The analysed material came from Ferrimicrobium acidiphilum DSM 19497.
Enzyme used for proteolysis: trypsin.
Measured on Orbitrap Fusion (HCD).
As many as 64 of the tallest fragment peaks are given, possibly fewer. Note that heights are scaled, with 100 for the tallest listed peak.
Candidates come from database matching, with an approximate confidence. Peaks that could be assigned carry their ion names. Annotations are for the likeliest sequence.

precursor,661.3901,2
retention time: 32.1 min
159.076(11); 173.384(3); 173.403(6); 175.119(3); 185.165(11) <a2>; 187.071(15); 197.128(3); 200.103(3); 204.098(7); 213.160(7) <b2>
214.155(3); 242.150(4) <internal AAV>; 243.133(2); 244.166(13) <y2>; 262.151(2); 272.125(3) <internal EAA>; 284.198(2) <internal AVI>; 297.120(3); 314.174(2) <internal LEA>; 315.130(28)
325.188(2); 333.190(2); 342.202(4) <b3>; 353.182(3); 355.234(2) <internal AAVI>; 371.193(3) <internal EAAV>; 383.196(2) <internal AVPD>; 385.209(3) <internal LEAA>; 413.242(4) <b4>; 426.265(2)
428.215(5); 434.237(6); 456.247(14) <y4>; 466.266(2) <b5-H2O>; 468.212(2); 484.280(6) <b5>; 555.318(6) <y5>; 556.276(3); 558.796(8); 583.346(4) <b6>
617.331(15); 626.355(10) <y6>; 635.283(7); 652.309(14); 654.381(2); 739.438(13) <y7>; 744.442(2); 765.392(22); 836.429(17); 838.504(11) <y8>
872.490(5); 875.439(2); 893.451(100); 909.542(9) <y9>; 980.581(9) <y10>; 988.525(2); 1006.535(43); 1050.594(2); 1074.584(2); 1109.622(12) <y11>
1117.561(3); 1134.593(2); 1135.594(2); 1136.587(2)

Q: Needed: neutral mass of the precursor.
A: M = (m/z − 1.00728) × 2 = 1320.766 Da.

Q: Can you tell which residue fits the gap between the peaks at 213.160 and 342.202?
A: Difference 129.042, in line with glutamate (E) (residue mass 129.043).

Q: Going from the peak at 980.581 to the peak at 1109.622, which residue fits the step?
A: Here the gap is 129.041, a match for glutamate (E) with its residue mass of 129.043.

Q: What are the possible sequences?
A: VLEAAVIAVPDPK
Match probability: 0.99
Other candidates: none